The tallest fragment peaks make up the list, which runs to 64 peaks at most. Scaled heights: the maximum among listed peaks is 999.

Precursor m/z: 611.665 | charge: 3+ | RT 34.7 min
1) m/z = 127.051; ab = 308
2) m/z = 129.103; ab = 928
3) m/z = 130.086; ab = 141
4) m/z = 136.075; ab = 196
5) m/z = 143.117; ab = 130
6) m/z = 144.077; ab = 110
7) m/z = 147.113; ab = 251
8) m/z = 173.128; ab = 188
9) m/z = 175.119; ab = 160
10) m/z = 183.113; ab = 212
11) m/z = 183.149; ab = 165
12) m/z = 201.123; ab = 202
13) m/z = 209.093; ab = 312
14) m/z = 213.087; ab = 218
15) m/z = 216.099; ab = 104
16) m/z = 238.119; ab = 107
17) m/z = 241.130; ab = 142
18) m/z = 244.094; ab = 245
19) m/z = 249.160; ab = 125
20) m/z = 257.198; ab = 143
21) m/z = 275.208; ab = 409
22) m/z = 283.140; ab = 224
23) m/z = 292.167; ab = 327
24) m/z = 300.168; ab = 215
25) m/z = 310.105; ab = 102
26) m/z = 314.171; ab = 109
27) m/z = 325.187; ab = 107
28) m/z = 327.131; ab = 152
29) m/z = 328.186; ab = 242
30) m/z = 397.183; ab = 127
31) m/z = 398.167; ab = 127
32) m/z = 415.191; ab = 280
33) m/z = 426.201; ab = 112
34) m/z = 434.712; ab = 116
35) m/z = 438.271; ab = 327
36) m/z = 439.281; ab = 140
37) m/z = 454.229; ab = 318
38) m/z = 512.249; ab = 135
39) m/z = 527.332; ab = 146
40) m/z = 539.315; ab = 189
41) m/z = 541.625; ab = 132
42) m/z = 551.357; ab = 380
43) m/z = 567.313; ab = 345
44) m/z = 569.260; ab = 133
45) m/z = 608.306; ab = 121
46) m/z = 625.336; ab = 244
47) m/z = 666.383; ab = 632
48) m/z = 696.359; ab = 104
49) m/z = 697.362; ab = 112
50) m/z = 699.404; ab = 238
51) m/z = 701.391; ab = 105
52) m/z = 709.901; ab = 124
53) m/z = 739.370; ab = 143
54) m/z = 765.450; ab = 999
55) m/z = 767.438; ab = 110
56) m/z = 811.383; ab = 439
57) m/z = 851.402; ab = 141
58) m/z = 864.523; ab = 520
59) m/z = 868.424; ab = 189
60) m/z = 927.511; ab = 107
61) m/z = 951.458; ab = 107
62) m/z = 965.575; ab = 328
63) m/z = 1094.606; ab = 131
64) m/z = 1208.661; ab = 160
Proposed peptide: [Carbamidomethyl]-NKDPLNETVVDLYKK
How sure: moderate
Measured neutral mass: 1831.973 Da
Assigned peaks:
1) m/z = 127.051; ab = 308; id = n/a
2) m/z = 129.103; ab = 928; id = y1-H2O+
3) m/z = 130.086; ab = 141; id = y1-NH3+
4) m/z = 136.075; ab = 196; id = immonium Y
5) m/z = 143.117; ab = 130; id = n/a
6) m/z = 144.077; ab = 110; id = a1+
7) m/z = 147.113; ab = 251; id = y1+
8) m/z = 173.128; ab = 188; id = TV-CO internal
9) m/z = 175.119; ab = 160; id = n/a
10) m/z = 183.113; ab = 212; id = TV-H2O internal
11) m/z = 183.149; ab = 165; id = n/a
12) m/z = 201.123; ab = 202; id = TV internal
13) m/z = 209.093; ab = 312; id = n/a
14) m/z = 213.087; ab = 218; id = DP internal
15) m/z = 216.099; ab = 104; id = NE-CO internal
16) m/z = 238.119; ab = 107; id = n/a
17) m/z = 241.130; ab = 142; id = n/a
18) m/z = 244.094; ab = 245; id = NE internal
19) m/z = 249.160; ab = 125; id = n/a
20) m/z = 257.198; ab = 143; id = y2-H2O+
21) m/z = 275.208; ab = 409; id = y2+
22) m/z = 283.140; ab = 224; id = b2-NH3+
23) m/z = 292.167; ab = 327; id = YK internal
24) m/z = 300.168; ab = 215; id = b2+
25) m/z = 310.105; ab = 102; id = n/a
26) m/z = 314.171; ab = 109; id = VVD internal
27) m/z = 325.187; ab = 107; id = y5-NH3++
28) m/z = 327.131; ab = 152; id = n/a
29) m/z = 328.186; ab = 242; id = VDL internal
30) m/z = 397.183; ab = 127; id = b3-H2O+
31) m/z = 398.167; ab = 127; id = b3-NH3+
32) m/z = 415.191; ab = 280; id = b3+
33) m/z = 426.201; ab = 112; id = b7-NH3++
34) m/z = 434.712; ab = 116; id = b7++
35) m/z = 438.271; ab = 327; id = y3+
36) m/z = 439.281; ab = 140; id = n/a
37) m/z = 454.229; ab = 318; id = PLNE internal
38) m/z = 512.249; ab = 135; id = b4+
39) m/z = 527.332; ab = 146; id = n/a
40) m/z = 539.315; ab = 189; id = n/a
41) m/z = 541.625; ab = 132; id = n/a
42) m/z = 551.357; ab = 380; id = y4+
43) m/z = 567.313; ab = 345; id = n/a
44) m/z = 569.260; ab = 133; id = n/a
45) m/z = 608.306; ab = 121; id = b5-NH3+
46) m/z = 625.336; ab = 244; id = b5+
47) m/z = 666.383; ab = 632; id = y5+
48) m/z = 696.359; ab = 104; id = n/a
49) m/z = 697.362; ab = 112; id = n/a
50) m/z = 699.404; ab = 238; id = n/a
51) m/z = 701.391; ab = 105; id = y12-NH3++
52) m/z = 709.901; ab = 124; id = y12++
53) m/z = 739.370; ab = 143; id = b6+
54) m/z = 765.450; ab = 999; id = y6+
55) m/z = 767.438; ab = 110; id = n/a
56) m/z = 811.383; ab = 439; id = n/a
57) m/z = 851.402; ab = 141; id = b7-NH3+
58) m/z = 864.523; ab = 520; id = y7+
59) m/z = 868.424; ab = 189; id = b7+
60) m/z = 927.511; ab = 107; id = n/a
61) m/z = 951.458; ab = 107; id = b8-H2O+
62) m/z = 965.575; ab = 328; id = y8+
63) m/z = 1094.606; ab = 131; id = y9+
64) m/z = 1208.661; ab = 160; id = y10+

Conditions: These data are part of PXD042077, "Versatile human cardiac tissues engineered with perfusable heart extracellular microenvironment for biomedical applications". The biological source of the sample is Sus scrofa domesticus. The proteins were cleaved with trypsin. The instrument was Q Exactive HF, and the fragmentation method was HCD.